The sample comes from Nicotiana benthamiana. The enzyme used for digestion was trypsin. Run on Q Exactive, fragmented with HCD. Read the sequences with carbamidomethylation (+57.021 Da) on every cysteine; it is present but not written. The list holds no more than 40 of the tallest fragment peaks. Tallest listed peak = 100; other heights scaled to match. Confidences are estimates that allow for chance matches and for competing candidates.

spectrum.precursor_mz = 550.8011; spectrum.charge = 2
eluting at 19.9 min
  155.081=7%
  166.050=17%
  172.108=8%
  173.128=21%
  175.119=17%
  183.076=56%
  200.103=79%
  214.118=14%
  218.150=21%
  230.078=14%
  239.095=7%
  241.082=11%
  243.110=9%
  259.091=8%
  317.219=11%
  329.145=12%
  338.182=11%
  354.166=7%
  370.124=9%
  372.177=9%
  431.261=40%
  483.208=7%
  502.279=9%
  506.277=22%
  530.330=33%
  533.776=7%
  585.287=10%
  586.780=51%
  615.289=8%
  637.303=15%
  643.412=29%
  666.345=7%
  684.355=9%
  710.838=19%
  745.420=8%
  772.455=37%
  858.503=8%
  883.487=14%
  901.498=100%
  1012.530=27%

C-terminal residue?
Lysine (K).

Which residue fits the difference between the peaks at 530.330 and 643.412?
The match is leucine or isoleucine (L/I): gap 113.082, residue mass 113.084.

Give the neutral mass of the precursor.
By the relation M = (m/z − 1.00728) × 2, M is 1099.588 Da.

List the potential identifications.
AQEELVNVAK - near certain

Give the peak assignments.
* 218.150 = y2
* 317.219 = y3
* 431.261 = y4
* 530.330 = y5
* 643.412 = y6
* 772.455 = y7
* 901.498 = y8
* 200.103 = b2
* 329.145 = b3
* 883.487 = y8-18
* 1012.530 = y9-17
* 506.277 = y9-18(2+)
* 183.076 = b2-17
* 172.108 = a2
* 214.118 = int(VN)
* 241.082 = int(EE-18)
* 259.091 = int(EE)
* 354.166 = int(EEL-18)
* 372.177 = int(EEL)

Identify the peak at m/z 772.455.
The peak at m/z 772.455 is the ion y7, which here means the last 7 residues (ELVNVAK), charge 1+.

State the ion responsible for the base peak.
At m/z 901.498: y8, corresponding to the last 8 residues (EELVNVAK), charge 1+.